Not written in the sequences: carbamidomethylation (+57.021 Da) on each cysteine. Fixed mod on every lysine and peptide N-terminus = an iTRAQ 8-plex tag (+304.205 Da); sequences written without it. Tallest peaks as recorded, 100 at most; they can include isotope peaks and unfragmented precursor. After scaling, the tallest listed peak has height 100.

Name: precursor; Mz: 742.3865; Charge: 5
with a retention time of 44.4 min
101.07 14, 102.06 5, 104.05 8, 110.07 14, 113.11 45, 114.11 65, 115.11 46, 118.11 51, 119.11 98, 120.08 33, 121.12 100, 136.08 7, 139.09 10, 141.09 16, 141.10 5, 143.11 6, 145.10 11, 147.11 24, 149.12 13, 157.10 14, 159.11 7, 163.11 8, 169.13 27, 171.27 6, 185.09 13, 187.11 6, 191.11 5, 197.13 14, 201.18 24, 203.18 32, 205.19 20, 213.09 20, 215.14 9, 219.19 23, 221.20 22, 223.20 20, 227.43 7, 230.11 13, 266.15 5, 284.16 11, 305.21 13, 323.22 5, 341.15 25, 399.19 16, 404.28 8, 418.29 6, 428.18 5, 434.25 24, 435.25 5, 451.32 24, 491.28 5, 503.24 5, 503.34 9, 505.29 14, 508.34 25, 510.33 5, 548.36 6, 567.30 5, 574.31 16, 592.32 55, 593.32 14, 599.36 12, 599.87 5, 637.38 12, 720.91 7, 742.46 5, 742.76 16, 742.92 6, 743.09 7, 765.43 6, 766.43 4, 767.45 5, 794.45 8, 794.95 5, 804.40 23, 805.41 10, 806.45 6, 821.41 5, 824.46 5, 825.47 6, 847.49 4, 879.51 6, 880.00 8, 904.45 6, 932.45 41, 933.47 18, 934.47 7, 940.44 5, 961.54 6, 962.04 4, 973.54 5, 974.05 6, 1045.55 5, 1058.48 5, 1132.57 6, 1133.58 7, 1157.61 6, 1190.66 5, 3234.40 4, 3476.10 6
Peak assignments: y1 (451.32); y2 (508.34); y3 (637.38); y4 (765.43); y5 2+ (599.36); y7 2+ (720.91); y8 2+ (794.45); y10 2+ (879.51); y12 2+ (973.54); b1 (434.25); b2 (505.29); b3 (592.32); b5 (804.40); b6 (932.45); b7 (1045.55); b8 (1132.57); b3-H2O (574.31); int(SPV) (284.16); imm. Q (101.07); imm. E (102.06); imm. M (104.05); whole tag (305.21); tag reporter (113.11); tag reporter (114.11); tag reporter (115.11); tag reporter (118.11); tag reporter (119.11); tag reporter (121.12); b1 13C (435.25); b3 13C (593.32); y5 2+ 13C (599.87); y8 2+ 13C (794.95); y10 2+ 13C (880.00)
Putative peptide: EASPDQISPVSDMTSTGLFQDKQEGK
Reliability: secure
Modifications: only the fixed ones; Molecular formula: C138[13C]21H259N40[15N]3O55S; Monoisotopic mass: 3706.9128 Da; Precursor error: -4.5 ppm; Matched intensity: 53%; Organism: Capra hircus; Order taken from the database: P4-D5, P9-T14, S15-T16, G17-L18, Q20-D21

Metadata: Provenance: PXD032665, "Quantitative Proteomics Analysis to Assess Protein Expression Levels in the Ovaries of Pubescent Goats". The sample material stems from Capra hircus. The sample: strain: Anhui white goat; material: ovary; itraq mix: prepubertal and pubertal ovaries. Digestion of the proteins employed trypsin. Acquisition was done on Q Exactive HF.